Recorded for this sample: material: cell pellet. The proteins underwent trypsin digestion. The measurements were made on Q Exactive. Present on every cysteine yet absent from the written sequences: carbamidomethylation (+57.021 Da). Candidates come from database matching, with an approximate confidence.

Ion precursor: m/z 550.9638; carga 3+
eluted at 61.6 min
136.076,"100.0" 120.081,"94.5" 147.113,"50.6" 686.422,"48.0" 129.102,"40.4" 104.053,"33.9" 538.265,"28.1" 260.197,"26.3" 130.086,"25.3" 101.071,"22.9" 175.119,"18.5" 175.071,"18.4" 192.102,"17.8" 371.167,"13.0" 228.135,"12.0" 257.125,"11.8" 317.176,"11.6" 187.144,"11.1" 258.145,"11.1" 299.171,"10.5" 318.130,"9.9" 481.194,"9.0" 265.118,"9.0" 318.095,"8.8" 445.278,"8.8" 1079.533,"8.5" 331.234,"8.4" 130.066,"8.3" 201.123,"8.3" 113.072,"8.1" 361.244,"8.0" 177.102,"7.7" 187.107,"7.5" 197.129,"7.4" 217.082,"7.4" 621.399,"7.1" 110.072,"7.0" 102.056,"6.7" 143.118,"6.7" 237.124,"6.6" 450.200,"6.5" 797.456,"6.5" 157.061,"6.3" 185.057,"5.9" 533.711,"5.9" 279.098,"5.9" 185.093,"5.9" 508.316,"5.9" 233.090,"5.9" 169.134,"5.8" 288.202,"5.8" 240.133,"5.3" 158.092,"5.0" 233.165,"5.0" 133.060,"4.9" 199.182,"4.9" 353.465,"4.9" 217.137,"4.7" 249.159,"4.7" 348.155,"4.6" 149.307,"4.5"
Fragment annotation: {"101.071": "Imm-Q", "129.102": "y1-H2O", "130.086": "y1-NH3", "136.076": "Imm-Y", "147.113": "y1", "237.124": "a2", "240.133": "int. VSA-H2O", "257.125": "int. QGA", "258.145": "int. VSA", "260.197": "y2", "265.118": "b2", "299.171": "int. AVQ", "318.130": "int. TTD", "331.234": "y3", "348.155": "b3-H2O", "445.278": "y4", "481.194": "b4", "686.422": "y7", "797.456": "y8-NH3"}
Peptide call: YTTDVSAVQGALNALK
How sure: probable
Could also be: none in contention
Chemical formula: C72H119N19O25; Theoretical neutral mass: 1649.8625 Da; Precursor error: +4.3 ppm; Explained intensity: 47%; Protein: Lipoprotein (HMPREF9195_01444, A0AA87NQL0); Location: 284-299; Measured neutral mass: 1649.870 Da